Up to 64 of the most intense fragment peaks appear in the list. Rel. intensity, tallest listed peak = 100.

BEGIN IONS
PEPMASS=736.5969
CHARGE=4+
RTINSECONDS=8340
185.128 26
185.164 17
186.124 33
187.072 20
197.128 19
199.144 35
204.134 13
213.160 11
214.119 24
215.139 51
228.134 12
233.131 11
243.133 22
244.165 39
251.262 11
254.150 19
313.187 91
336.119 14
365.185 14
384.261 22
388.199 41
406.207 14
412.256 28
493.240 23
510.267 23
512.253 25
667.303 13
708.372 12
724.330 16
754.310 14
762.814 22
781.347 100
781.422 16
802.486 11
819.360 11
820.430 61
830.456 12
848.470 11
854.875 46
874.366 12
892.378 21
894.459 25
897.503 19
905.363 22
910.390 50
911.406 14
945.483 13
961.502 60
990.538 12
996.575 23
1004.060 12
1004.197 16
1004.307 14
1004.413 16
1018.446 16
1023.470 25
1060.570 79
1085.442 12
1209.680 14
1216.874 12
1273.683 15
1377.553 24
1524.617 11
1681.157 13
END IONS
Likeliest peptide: ALFGSNDVTTAHSDYEIVLEGGSSSW[Oxidation]GK (prob. 40%); alternatively other (prob. 60%)
Measured neutral mass: 2942.358 Da
Matched peaks:
b2: 185.128
y2-H2O: 186.124
y2: 204.134
y3-H2O: 388.199
y3: 406.207
y4: 493.240
y6: 667.303
y7: 724.330
y8: 781.347
b16^2: 854.875
y9-H2O: 892.378
y9: 910.390
y10: 1023.470

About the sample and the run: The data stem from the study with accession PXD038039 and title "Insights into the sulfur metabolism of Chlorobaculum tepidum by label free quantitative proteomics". Sample source (organism): Chlorobaculum tepidum TLS. Sample details: material: whole cell lysate; time: 40 hours post incubation. Enzyme used for proteolysis: trypsin. Fragmentation used: HCD.